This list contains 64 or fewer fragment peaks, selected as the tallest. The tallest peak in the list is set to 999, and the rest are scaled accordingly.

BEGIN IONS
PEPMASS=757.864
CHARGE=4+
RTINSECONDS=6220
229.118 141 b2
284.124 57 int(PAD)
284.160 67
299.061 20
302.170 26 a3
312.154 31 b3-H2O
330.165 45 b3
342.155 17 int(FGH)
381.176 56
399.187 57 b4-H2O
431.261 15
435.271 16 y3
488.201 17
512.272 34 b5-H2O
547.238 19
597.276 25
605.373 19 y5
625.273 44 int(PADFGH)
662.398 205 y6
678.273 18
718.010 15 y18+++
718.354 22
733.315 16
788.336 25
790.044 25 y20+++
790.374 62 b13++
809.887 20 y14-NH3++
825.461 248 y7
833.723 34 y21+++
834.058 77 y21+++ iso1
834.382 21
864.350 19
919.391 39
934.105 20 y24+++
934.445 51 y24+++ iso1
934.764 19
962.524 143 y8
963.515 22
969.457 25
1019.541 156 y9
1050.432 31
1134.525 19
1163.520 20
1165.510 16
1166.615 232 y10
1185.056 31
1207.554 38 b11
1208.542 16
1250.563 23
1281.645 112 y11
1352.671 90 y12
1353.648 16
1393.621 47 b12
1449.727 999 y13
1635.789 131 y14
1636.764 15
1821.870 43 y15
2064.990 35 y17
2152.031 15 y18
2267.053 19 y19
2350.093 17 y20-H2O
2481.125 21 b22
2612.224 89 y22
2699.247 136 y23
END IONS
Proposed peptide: DLTSLMTDSKDWWPADFGHYGGLFIR (99%)
Modified residues: none
Molecular formula: C140H198N34O40S
Cleavages seen: 21 of 25
From protein: Catalase-peroxidase (katG, A0A8S8ZXI8)
Location: 62-87
Neutral mass: 3027.427 Da
Stretches of unproven order: D1-L2, K10-D11, F24-R26

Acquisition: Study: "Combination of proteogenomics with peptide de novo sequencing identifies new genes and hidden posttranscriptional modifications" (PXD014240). The sample analysed here came from Sordaria macrospora. Sample details: strain: R19027 (wild type); genotype: wild type; genome: PRJNA391581; material: mycelium; time: 7 days; medium: BMM liquid medium; method: trypsin digestion, pH 8. Enzymatic digestion was performed using trypsin.